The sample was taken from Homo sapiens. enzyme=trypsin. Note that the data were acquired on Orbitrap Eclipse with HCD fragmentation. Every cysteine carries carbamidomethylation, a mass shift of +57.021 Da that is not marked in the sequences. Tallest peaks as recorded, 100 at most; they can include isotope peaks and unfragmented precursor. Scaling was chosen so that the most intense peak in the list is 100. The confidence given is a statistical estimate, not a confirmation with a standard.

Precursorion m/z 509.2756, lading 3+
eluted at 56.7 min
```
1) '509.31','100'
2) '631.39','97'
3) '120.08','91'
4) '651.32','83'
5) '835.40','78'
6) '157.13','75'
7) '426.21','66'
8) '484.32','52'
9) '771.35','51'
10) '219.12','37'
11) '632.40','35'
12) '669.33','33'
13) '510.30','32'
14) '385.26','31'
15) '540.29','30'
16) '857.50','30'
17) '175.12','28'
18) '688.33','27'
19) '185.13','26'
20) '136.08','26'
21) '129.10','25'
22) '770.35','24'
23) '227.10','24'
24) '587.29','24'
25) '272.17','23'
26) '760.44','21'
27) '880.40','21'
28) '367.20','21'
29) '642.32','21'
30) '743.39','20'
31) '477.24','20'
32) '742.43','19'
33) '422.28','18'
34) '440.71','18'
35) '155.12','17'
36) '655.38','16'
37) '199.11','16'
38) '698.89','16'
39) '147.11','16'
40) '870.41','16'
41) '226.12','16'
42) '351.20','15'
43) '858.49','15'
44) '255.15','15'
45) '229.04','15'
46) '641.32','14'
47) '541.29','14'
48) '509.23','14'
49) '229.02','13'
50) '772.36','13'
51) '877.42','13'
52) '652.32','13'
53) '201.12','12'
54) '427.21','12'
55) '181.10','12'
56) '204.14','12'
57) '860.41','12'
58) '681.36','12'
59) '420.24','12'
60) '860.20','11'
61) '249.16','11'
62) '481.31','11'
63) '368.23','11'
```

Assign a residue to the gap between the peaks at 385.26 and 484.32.
The step is 99.06; valine (V) has residue mass 99.07 and matches it.

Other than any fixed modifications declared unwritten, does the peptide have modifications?
None.

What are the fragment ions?
imm F 120.08, y1 175.12, PE-CO internal 199.11, PQ internal 226.12, PE internal 227.10, y2-NH3 255.15, y2 272.17, y3-NH3 368.23, y3 385.26, y7-H2O^2 420.24, b4-H2O 426.21, b4-H2O+i 427.21, y4 484.32, y5 631.39, y5+i 632.40, b6-H2O 651.32, b6-H2O+i 652.32, y11^2 655.38, b6 669.33, y12^2 698.89, y6-H2O 742.43, y6 760.44, y7 857.50, y7+i 858.49, b8-H2O 877.42

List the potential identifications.
ESARPQPEFVLPR - 99%
Likely also present: AIFTGYYGK, charge 2, m/z 510.26; its peaks: y1 147.11, b2 185.13, y2 204.14, y3 367.20, y5 587.29, y6 688.33, y7 835.40